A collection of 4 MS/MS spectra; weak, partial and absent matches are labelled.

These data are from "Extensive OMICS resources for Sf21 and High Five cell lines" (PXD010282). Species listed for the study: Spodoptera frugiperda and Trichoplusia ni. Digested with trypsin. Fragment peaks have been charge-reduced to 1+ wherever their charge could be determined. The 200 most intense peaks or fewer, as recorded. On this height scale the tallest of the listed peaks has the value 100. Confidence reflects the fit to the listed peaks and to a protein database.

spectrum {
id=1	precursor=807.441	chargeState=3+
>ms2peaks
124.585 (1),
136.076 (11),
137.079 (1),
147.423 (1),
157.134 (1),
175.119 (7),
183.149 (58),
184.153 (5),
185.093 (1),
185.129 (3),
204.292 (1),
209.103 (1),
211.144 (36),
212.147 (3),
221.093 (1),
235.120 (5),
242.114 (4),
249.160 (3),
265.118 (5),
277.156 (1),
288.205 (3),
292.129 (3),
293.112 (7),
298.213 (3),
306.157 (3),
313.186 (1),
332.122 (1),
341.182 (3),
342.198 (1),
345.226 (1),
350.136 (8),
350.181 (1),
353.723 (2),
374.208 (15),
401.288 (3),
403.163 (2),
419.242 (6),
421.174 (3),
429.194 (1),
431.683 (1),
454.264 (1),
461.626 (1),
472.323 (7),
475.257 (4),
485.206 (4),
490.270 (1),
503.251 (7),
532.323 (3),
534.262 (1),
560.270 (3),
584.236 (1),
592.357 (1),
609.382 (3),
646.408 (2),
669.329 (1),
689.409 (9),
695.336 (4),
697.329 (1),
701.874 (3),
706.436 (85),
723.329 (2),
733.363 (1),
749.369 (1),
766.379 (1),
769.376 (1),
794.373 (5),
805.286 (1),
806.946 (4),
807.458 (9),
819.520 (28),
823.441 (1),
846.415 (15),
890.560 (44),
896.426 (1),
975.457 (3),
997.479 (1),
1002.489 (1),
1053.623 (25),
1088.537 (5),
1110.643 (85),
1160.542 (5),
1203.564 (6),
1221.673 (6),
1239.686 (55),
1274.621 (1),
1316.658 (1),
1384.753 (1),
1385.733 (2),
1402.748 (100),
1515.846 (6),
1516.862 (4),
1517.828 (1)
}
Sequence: no confident match
Precursor neutral mass: 2419.301 Da

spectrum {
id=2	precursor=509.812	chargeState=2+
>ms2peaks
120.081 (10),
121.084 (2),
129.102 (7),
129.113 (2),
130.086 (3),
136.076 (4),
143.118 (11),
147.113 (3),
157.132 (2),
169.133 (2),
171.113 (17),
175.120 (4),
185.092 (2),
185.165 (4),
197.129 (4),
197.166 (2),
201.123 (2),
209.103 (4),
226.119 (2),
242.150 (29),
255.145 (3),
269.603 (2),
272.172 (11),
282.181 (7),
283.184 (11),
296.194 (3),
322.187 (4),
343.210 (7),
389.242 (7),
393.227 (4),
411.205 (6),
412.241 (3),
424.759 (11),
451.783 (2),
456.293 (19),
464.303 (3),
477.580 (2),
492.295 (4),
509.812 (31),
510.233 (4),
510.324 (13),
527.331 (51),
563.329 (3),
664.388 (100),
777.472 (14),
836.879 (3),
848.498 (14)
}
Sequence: unknown
Precursor neutral mass: 1017.609 Da

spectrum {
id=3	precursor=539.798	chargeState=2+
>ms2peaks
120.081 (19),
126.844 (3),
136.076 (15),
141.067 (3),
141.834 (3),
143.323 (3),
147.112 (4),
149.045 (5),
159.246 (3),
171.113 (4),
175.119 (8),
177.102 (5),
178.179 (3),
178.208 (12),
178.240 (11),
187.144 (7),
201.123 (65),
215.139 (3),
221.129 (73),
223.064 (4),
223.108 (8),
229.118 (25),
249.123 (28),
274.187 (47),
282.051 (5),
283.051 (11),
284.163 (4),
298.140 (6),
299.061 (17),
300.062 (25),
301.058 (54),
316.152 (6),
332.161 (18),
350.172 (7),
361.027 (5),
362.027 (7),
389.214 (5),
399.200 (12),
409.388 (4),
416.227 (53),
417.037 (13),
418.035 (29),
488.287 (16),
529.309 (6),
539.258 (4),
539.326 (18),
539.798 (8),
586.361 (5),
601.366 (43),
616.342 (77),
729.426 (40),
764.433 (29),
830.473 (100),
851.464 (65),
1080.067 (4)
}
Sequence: TFTLSIPGSR [confident, 98%]
Calculated mass: 1077.5819 Da
Precursor neutral mass: 1077.581 Da
Peak identities:
- Imm-F, 120.081
- y1, 175.119
- int TL-CO, 187.144
- int LS, 201.123
- int TL, 215.139
- a2, 221.129
- b2, 249.123
- b3-H2O, 332.161
- b3, 350.172
- y4-NH3, 399.200
- y4, 416.227
- y5, 529.309
- precursor^2, 539.798
- y6, 616.342
- y7, 729.426
- y8, 830.473

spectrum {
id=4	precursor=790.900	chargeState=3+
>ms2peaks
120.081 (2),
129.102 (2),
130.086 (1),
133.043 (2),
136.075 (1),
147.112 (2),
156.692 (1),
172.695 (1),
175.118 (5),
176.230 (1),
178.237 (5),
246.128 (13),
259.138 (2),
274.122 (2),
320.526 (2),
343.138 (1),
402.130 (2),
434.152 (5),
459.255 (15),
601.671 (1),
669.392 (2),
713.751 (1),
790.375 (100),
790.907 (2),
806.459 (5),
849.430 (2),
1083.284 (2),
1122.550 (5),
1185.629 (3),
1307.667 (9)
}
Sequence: not identified
Precursor neutral mass: 2369.678 Da